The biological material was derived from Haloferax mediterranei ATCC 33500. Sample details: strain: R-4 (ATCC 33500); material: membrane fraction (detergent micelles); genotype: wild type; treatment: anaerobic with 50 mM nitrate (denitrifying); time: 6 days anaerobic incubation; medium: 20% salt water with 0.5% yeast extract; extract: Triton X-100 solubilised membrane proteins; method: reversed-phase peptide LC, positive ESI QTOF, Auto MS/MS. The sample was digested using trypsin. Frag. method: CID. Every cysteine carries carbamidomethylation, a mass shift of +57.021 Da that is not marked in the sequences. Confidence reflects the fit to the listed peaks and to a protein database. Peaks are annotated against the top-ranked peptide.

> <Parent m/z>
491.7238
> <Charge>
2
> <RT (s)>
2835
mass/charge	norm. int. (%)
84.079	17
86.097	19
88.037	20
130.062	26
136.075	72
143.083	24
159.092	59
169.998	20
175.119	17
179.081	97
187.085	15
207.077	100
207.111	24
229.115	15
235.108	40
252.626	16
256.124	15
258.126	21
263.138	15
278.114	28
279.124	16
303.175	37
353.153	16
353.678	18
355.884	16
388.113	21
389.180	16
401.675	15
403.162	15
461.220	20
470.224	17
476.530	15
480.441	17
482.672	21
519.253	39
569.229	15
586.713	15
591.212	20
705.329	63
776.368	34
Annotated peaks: imm Y 136.075 | imm W 159.092 | y1 175.119 | a1 179.081 | b1 207.077 | int AW 258.126 | b2 278.114 | y3 303.175 | int WTD 403.162 | y5 519.253 | y6 705.329 | y7 776.368
Candidate peptides:
- [Carbamyl]-YAWTDAGR (confidence 90%)
Molecular formula: C43H59N13O14
Theoretical neutral mass: 981.4304 Da
Mass error: +2.6 ppm
Matched intensity: 53%
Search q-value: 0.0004
Protein match: Copper-containing nitrite reductase (aniA, I3R6L2)
Protein positions: 243-250
Taxon: Haloferax mediterranei
Residues the ladder does not order: T4-D5, A6-G7